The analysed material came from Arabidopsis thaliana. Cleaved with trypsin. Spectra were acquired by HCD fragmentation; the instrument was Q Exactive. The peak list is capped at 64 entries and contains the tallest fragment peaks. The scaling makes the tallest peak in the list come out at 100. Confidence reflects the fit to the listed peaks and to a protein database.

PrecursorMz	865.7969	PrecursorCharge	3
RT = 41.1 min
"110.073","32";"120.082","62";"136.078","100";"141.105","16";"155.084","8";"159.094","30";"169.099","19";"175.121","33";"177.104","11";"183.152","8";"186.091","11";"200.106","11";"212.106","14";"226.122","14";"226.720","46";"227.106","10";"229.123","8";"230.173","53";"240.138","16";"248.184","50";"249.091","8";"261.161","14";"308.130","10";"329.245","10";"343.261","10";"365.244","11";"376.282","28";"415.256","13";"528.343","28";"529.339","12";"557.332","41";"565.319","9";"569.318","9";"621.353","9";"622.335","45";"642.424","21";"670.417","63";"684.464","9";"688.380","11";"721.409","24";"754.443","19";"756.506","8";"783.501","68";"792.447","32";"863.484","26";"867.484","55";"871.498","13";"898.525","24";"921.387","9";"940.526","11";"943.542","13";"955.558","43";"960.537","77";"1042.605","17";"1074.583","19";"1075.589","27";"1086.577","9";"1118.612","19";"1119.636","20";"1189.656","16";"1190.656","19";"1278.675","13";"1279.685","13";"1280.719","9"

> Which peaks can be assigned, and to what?
- 120.082: immonium F
- 136.078: immonium Y
- 141.105: int. PA-CO
- 169.099: int. PA
- 175.121: y1
- 186.091: int. QG
- 200.106: int. AQ
- 212.106: int. NP
- 229.123: int. LN(deam)
- 230.173: intact tag
- 240.138: int. PAA
- 329.245: b1
- 529.339: a3
- 557.332: b3
- 565.319: y5
- 622.335: y6
- 642.424: a4
- 670.417: b4
- 721.409: y7
- 783.501: b5
- 792.447: y8
- 863.484: y9
- 898.525: b6
- 955.558: b7
- 960.537: y10
- 1074.583: y11
- 1118.612: b8
- 1189.656: b9
- 1190.656: b9 M+1
- 1278.675: y13
- 1279.685: y13 M+1

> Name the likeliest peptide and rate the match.
1. (tmt)-VNNLLN(deam)GYAQGFNPAAVGGYGLR (almost certain)

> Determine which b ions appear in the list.
b1, b3, b4, b5, b6, b7, b8 and b9.